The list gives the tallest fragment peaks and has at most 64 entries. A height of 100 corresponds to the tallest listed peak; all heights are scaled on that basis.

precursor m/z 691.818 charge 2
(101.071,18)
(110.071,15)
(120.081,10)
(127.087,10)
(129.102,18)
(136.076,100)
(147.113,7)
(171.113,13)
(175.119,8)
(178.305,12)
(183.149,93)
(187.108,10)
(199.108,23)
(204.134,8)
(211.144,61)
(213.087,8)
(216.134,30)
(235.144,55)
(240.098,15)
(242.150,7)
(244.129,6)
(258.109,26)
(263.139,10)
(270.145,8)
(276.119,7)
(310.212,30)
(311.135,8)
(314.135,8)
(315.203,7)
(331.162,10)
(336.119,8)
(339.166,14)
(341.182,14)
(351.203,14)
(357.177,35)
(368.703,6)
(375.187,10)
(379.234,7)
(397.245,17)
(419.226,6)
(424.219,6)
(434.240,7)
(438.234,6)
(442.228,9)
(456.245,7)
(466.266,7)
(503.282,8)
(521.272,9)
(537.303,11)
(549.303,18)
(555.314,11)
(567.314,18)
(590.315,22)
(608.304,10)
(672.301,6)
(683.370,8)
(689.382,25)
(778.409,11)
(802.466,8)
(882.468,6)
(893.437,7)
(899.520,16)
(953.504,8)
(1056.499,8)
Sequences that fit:
1. YVYDGLSSM[Oxidation]FGK - 90%
Matched intensity: 29%
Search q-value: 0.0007
Species: Scylla paramamosain
Neutral mass: 1381.621 Da
Order not fixed by the main ion series: Y1-V2, Y3-L6, S7-M9
Peak assignments: 120.081 is imm F | 129.102 is y1-H2O | 136.076 is imm Y | 147.113 is y1 | 187.108 is y2-NH3 | 204.134 is y2 | 235.144 is a2 | 263.139 is b2 | 336.119 is YDG internal | 351.203 is y3 | 434.240 is y4-CH4SO | 521.272 is y5-CH4SO | 608.304 is y6-CH4SO | 672.301 is y6 | 778.409 is y8-CH4SO | 893.437 is y9-CH4SO | 1056.499 is y10-CH4SO

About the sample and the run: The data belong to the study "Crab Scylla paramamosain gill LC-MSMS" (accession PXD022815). The sample is from Scylla paramamosain. Digested with trypsin. MS instrument: Orbitrap Fusion Lumos | fragmentation: HCD.